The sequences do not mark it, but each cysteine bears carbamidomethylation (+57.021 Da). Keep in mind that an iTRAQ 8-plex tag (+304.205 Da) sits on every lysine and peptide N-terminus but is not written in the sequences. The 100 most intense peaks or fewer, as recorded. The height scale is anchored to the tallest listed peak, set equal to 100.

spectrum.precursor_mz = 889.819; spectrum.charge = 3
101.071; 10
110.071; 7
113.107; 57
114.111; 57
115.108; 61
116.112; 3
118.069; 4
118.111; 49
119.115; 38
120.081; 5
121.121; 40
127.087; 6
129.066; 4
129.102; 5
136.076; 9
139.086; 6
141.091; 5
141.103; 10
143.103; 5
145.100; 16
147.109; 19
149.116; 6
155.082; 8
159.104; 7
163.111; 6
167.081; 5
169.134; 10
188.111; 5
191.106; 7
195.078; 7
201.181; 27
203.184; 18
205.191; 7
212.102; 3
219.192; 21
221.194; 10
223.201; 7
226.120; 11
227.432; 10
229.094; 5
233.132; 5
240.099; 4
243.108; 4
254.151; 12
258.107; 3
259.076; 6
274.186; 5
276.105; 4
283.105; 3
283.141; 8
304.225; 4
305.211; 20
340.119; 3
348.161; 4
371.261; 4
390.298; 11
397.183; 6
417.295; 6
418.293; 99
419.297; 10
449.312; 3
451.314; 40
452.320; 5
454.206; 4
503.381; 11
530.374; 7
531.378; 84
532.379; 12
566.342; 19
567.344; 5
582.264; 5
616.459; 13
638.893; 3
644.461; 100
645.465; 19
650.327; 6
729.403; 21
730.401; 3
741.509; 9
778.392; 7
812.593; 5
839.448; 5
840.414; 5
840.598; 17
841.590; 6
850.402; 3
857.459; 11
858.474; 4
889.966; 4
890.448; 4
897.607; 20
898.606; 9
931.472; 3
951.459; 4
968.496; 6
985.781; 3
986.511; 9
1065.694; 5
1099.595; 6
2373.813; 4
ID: LILPVGPAGGNQM[Oxidation]LEQYDK [99%]
Modified residues: oxidation on M13; Cleavages seen: 13 of 18; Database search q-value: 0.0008; Protein: Protein-L-isoaspartate O-methyltransferase (PCMT1, A0A452G457); Observed mass: 2666.435 Da
Annotation: 644.461: b3, 418.293: b1, 531.378: b2, 115.108: reporter ion, 113.107: reporter ion, 114.111: reporter ion, 118.111: reporter ion, 121.121: reporter ion, 451.314: y1, 119.115: reporter ion, 729.403: y3, 305.211: intact tag, 897.607: b6, 645.465: b3 isotope, 566.342: y2, 840.598: b5, 616.459: a3, 532.379: b2 isotope, 857.459: y4, 390.298: a1, 503.381: a2, 226.120: internal GPA, 101.071: immonium Q, 419.297: b1 isotope, 986.511: y5, 898.606: b6 isotope, 136.076: immonium Y, 741.509: b4, 155.082: internal GP, 283.141: internal GPAG, 397.183: internal PAGGN, 968.496: y5-H2O, 127.087: internal GP-CO, 1099.595: y6, 839.448: y4-H2O, 229.094: internal GGN, 1065.694: b8, 452.320: y1 isotope, 567.344: y2 isotope, 129.066: internal AG, 243.108: internal NQ, 258.107: internal EQ, 116.112: reporter ion, 730.401: y3 isotope

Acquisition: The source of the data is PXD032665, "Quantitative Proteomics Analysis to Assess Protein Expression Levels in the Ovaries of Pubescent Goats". Sample from Capra hircus. The sample: strain: Anhui white goat; material: ovary; itraq mix: prepubertal and pubertal ovaries. Peptides were produced with trypsin as the protease. The spectra were recorded on Q Exactive HF.